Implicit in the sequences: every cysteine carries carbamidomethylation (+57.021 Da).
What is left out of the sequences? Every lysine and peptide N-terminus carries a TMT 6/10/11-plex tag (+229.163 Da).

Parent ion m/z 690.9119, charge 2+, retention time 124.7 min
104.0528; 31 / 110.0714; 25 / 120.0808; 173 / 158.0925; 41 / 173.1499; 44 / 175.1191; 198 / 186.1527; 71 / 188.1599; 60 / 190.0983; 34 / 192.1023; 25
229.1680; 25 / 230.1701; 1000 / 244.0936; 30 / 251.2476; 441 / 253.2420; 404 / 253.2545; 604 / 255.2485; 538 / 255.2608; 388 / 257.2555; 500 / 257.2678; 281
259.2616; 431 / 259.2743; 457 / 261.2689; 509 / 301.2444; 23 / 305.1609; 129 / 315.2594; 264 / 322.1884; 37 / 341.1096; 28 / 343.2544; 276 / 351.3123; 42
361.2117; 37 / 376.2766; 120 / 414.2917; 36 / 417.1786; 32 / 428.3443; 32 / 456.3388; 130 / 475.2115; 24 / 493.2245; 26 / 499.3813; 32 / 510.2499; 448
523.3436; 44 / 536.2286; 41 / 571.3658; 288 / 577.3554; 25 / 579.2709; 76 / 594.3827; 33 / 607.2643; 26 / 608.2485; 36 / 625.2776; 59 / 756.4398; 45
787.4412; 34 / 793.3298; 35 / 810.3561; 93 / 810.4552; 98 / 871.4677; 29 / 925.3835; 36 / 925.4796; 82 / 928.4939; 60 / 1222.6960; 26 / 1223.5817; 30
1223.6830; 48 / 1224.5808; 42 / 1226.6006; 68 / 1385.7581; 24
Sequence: ILN[Deamidated]SEAFK (prob. 99%)
Modifications: deamidation on N3 | Molecular formula: C58[13C]8H107N11[15N]2O18 | Precursor error: +1.9 ppm | Bond coverage: 6 of 7 | Order taken from the database: S4-E5
Labelled peaks:
ion	m/z
Imm-F	120.0808
cleaved tag	230.1701
a1	315.2594
b1	343.2544
y1	376.2766
a2	428.3443
b2	456.3388
y2	523.3436
b3	571.3658
y3-NH3	577.3554
y3	594.3827
b5	787.4412
y5	810.4552
y6	925.4796

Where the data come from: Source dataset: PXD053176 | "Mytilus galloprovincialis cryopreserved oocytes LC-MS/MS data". The sample was obtained from Mytilus galloprovincialis. The study tests how two cryoprotectants, dimethyl sulfoxide and ethylene glycol, affect Mediterranean mussel oocytes, either alone with flash freezing or followed by monitored slow freezing, against seawater controls. Oocytes from four females were split into five treatments. The 20 samples were TMT-labelled and pooled, so each run holds a mix of conditions. Recorded for this sample: material: oocytes; multiplexed conditions: seawater control, DMSO 1.5 M, ethylene glycol 1.5 M, each cryoprotectant with flash freezing or monitored slow freezing; fraction: 4. The enzyme used for digestion was trypsin. Note that the instrument was LTQ Orbitrap Elite.